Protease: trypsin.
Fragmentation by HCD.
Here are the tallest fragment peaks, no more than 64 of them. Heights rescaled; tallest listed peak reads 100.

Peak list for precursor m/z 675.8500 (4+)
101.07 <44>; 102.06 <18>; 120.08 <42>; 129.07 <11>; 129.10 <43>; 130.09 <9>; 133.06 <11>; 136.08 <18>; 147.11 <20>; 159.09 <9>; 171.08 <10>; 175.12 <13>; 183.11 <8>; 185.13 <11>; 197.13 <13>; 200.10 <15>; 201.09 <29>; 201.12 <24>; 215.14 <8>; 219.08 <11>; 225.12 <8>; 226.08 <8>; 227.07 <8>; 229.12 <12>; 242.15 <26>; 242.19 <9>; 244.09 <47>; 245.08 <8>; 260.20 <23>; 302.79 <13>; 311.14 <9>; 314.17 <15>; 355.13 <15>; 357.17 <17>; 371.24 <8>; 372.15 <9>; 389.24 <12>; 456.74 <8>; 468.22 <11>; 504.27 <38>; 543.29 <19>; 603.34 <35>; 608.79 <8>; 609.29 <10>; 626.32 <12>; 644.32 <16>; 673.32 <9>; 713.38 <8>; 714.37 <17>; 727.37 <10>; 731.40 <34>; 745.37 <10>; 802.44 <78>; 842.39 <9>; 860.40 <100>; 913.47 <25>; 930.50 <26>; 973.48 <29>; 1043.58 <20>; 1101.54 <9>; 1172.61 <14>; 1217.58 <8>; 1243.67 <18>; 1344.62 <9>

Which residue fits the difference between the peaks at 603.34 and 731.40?
The interval measures 128.06 and matches glutamine (Q), residue mass 128.06.

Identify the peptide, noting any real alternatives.
KLDGETTDLQDQIAELQAQVDELK
Certainty: very high
Other candidates: -

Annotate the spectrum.
y1 147.11, y2 260.20, y3 389.24, y4 504.27, y5 603.34, y6 731.40, y7 802.44, y8 930.50, y9 1043.58, y10 1172.61, y11 1243.67, b2 242.19, b5 543.29, b6 644.32, b7 745.37, b8 860.40, b9 973.48, b10 1101.54, b11(2+) 608.79, b12 1344.62, y1-18 129.10, y1-17 130.09, y3-18 371.24, y6-18 713.38, y6-17 714.37, y8-17 913.47, y8-18(2+) 456.74, b6-18 626.32, b7-18 727.37, b8-18 842.39, internal IA 185.13, internal QA 200.10, internal AE 201.09, internal LD-28 201.12, internal DE-18 227.07, internal LD 229.12, internal LQ 242.15, internal QD 244.09, internal DE 245.08, internal IAE 314.17, internal QDQ 372.15, imm(Q) 101.07, imm(E) 102.06, b11(2+) iso1 609.29

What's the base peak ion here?
At m/z 860.40 the ion is b8, which denotes the first 8 residues (KLDGETTD), charge 1+.

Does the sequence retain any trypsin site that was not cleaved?
Missed cleavages: 1; C-terminal to K1.

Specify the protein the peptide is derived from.
Myosin-10 (Myh10, Q61879, Mus musculus), residues 1059 to 1082; it is shared, with other genes numbering 1.